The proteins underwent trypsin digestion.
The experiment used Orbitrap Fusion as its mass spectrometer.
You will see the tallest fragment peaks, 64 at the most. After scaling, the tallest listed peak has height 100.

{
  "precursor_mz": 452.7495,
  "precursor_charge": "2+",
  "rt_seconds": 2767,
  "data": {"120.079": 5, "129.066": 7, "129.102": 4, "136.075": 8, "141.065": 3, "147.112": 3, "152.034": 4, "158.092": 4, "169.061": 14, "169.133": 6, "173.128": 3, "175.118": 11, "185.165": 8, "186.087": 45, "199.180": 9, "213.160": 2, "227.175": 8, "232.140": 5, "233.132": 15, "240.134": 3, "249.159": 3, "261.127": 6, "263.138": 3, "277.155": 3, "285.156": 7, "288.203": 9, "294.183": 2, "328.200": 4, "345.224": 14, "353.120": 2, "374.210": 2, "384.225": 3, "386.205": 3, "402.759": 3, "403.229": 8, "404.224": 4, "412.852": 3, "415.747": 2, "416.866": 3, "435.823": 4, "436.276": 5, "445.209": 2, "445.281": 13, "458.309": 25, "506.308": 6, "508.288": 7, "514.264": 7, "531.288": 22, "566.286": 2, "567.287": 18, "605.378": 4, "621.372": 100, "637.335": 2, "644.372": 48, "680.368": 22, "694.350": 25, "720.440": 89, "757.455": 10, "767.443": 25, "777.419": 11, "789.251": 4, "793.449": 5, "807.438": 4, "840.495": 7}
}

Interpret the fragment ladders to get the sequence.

Precursor: m/z 452.7495; charge: 2+; neutral mass: 903.484 Da.

With water plus a proton (19.018) as the starting point, the y ladder from the C-terminus reads:
y1 175.118: +156.100 = R
y3 403.229: +228.111 = possibly D + L/I, or E + V, or M + P
y4 531.288: +128.059 = Q
y5 644.372: +113.084 = L/I
y6 757.455: +113.083 = L/I
The whole peptide (MH+) lies 147.04 above the last y ion, matching M(+15.99)

From a start of one proton (1.007), the b ions read from the N-terminal end:
b2 261.127: +260.120 = possibly L/I + M(+15.99), or P + Y
b3 374.210: +113.083 = L/I

These singly charged ions give only part of the sequence: M(ox)LLQ{228.111}R. Leu and Ile weigh the same, so both are written L.

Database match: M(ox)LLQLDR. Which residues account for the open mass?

228.111: LD, 228.111 by calculation
Its calculated mass is 903.485 Da, and the precursor gives 903.484.

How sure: 0.99
Explained peaks: 158.092 -> y1-NH3; 175.118 -> y1; 233.132 -> a2; 261.127 -> b2; 374.210 -> b3; 386.205 -> y3-NH3; 403.229 -> y3; 514.264 -> y4-NH3; 531.288 -> y4; 644.372 -> y5; 757.455 -> y6